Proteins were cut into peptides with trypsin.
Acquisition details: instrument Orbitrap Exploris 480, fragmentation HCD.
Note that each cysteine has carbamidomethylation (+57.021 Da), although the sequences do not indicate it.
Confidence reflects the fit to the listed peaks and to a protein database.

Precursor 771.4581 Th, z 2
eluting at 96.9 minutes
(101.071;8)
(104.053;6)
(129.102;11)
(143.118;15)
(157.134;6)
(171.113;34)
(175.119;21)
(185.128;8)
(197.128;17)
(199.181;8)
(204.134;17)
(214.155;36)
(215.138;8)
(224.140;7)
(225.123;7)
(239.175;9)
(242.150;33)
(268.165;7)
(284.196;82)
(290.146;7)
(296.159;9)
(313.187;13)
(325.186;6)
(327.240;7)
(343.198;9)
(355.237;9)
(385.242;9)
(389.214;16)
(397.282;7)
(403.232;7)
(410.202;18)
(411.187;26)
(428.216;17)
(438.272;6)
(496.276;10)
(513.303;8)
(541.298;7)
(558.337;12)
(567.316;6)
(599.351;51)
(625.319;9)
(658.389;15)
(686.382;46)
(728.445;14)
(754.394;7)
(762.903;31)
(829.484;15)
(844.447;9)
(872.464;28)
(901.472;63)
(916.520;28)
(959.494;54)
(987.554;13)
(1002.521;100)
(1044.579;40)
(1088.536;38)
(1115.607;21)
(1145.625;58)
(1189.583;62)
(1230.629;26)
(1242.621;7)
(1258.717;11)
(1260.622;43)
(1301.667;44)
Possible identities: {"AVLITGASTGIGAALAR": "99%"}
Mods: none
Calculated mass: 1540.8937 Da
Error: +5.2 ppm
Bonds covered: 10 of 16
Explained peaks: 175.119 y1, 558.337 y6, 728.445 y8, 829.484 y9, 916.520 y10, 987.554 y11, 1044.579 y12, 1145.625 y13, 1258.717 y14, 171.113 b2, 284.196 b3, 397.282 b4, 143.118 a2, 242.150 int. IGA, 313.187 int. IGAA, 343.198 int. ITGA, 385.242 int. LITG